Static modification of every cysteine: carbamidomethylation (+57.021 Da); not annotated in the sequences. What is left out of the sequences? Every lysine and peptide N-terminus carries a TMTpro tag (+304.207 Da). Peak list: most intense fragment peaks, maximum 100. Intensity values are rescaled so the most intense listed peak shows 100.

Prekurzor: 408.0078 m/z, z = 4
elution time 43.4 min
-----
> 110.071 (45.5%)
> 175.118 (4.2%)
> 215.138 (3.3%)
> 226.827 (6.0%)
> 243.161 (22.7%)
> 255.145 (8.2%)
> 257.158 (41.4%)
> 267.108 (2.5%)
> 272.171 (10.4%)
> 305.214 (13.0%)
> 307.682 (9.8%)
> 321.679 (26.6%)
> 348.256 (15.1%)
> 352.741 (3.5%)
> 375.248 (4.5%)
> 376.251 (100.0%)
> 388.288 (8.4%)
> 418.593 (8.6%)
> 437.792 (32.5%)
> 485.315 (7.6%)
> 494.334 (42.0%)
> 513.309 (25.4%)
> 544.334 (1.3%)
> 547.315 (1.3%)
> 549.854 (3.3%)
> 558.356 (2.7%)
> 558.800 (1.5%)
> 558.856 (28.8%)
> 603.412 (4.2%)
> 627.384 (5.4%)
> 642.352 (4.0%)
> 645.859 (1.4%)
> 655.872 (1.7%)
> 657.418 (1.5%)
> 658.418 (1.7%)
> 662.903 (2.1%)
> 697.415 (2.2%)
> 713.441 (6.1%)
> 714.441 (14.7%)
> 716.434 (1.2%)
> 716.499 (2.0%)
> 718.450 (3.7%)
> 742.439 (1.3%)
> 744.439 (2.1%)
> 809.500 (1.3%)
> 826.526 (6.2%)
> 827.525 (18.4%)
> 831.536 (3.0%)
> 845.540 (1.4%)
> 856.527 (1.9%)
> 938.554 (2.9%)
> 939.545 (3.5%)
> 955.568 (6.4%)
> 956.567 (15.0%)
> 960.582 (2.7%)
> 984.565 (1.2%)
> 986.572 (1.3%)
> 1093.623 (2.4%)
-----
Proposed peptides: {"AHELGLKPR": "confident"}
Mods: only the fixed ones | Theoretical neutral mass: 1628.0019 Da | Precursor mass error: +0.1 ppm | Backbone bonds with an ion: 7 of 8 | Neutral mass: 1628.002 Da | Order taken from the database: G5-L6
Interpreted peaks:
110.071  imm H
175.118  y1
255.145  y2-NH3
257.158  b2²⁺
267.108  int. HE
272.171  y2
305.214  cleaved tag
321.679  b3²⁺
348.256  a1
352.741  y3²⁺
376.251  b1
418.593  y8³⁺
437.792  y5²⁺
485.315  a2
494.334  y6²⁺
513.309  b2
549.854  y7-H2O²⁺
558.856  y7²⁺
603.412  int. GLK
627.384  y8²⁺
642.352  b3
716.499  int. LGLK

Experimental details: Digestion enzyme: trypsin. The peptides were measured on Orbitrap Fusion Lumos.